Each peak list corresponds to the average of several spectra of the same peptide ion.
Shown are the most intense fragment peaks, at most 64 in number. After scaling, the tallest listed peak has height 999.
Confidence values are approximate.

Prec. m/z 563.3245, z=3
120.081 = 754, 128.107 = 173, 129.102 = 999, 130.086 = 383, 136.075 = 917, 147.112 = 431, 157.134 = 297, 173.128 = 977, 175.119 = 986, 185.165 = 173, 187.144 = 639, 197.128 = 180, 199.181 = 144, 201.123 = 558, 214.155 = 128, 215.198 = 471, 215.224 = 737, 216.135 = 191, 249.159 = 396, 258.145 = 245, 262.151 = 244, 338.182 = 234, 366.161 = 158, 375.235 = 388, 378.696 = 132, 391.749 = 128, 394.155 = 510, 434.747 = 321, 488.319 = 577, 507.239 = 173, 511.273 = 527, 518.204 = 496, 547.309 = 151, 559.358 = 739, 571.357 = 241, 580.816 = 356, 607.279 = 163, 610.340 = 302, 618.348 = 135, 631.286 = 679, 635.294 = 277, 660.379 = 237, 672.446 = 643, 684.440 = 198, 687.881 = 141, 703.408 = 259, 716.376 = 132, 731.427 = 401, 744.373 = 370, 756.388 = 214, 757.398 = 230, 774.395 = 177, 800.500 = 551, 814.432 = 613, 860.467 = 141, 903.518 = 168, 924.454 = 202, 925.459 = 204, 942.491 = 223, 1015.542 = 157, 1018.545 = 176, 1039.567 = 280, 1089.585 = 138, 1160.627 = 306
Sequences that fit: {"SKLTEN(+0.98)TLQLAIISR": 0.98}
Mods: deamidation on N6 | Chemical formula: C73H130N20O25 | Intensity explained: 19% | Backbone bonds with an ion: 8 of 14
Identified fragments:
| m/z | ion |
|---|---|
| 175.119 | y1 |
| 262.151 | y2 |
| 375.235 | y3 |
| 488.319 | y4 |
| 559.358 | y5 |
| 672.446 | y6 |
| 800.500 | y7 |
| 216.135 | b2 |
| 391.749 | y7-H2O(2+) |

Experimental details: The sample was prepared from Escherichia coli. Fragmentation | HCD.